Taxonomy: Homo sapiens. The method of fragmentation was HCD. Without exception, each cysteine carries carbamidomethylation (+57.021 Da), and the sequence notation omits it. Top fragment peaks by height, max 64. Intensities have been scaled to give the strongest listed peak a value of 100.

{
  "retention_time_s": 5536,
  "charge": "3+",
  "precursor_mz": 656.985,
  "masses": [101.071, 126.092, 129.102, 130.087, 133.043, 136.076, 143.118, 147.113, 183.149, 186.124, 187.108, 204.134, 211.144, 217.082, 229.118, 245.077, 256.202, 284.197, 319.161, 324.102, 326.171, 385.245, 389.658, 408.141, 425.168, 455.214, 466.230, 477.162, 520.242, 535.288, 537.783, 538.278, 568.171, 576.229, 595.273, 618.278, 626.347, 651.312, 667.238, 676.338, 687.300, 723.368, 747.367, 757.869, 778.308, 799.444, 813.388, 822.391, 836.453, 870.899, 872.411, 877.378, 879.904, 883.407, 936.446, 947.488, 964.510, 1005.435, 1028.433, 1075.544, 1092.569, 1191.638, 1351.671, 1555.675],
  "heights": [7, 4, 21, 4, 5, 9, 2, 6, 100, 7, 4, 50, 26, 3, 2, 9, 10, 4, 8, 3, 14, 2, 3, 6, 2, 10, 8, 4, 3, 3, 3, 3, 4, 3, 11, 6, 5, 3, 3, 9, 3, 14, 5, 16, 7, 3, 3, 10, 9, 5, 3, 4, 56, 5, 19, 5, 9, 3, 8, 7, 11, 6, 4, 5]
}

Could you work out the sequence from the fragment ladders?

Taking the precursor at m/z 656.985 with its charge of 3+, we get a neutral mass of 1967.933 Da.

The y series goes from the C-terminus, and its starting value is water plus a proton (19.018):
y1 147.113: +128.095 = K
y2 204.134: +57.021 = G
y3 319.161: +115.027 = D
y4 466.230: +147.069 = F
y5 595.273: +129.043 = E
y6 723.368: +128.095 = K
y7 836.453: +113.085 = L/I
y8 964.510: +128.057 = Q
y9 1092.569: +128.059 = Q
y10 1191.638: +99.069 = V
y11 1351.671: +160.033 = C(+57.02)
Intact peptide (MH+) less the final y ion: 617.27 = a gap of unknown composition

b series (read from the N-terminus; start 1.007, a proton):
b2 211.144: +210.137 = a gap that may be L/I + P (this step gives no order)
b3 326.171: +115.027 = D
b4 455.214: +129.043 = E
b5 618.278: +163.064 = Y
b6 778.308: +160.030 = C(+57.02)
b7 877.378: +99.070 = V
b8 1005.435: +128.057 = Q

Reading, N- to C-terminus: {210.137}DEYCVQQLKEFDGK (unresolved stretches are given as masses). L = Leu or Ile.

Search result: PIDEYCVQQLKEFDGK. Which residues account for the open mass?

PI weighs 210.137, for the gap of 210.137.
The peptide's calculated mass is 1967.930 Da.

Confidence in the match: 99%
Fragment matches: 183.149 -> a2 | 879.904 -> y14++ | 204.134 -> y2 | 211.144 -> b2 | 129.102 -> y1-H2O | 936.446 -> y15++ | 757.869 -> y12++ | 326.171 -> b3 | 723.368 -> y6 | 595.273 -> y5 | 1092.569 -> y9 | 455.214 -> b4 | 822.391 -> y13++ | 676.338 -> y11++ | 136.076 -> imm(Y) | 964.510 -> y8 | 245.077 -> DE internal | 836.453 -> y7 | 319.161 -> y3 | 466.230 -> y4 | 778.308 -> b6 | 1075.544 -> y9-NH3 | 101.071 -> imm(Q) | 186.124 -> y2-H2O | 147.113 -> y1 | 1191.638 -> y10 | 618.278 -> b5 | 408.141 -> DEY internal | 133.043 -> imm(C(cam)) | 883.407 -> b14++ | 947.488 -> y8-NH3 | 870.899 -> y14-H2O++ | 568.171 -> DEYC internal | 1351.671 -> y11 | 877.378 -> b7 | 187.108 -> y2-NH3 | 130.087 -> y1-NH3 | 324.102 -> YC internal | 651.312 -> precursor-NH3+++ | 520.242 -> KEFD internal | 813.388 -> y13-H2O++ | 217.082 -> DE-CO internal | 537.783 -> y9-H2O++ | 538.278 -> y9-NH3++ | 1005.435 -> b8 | 229.118 -> ID internal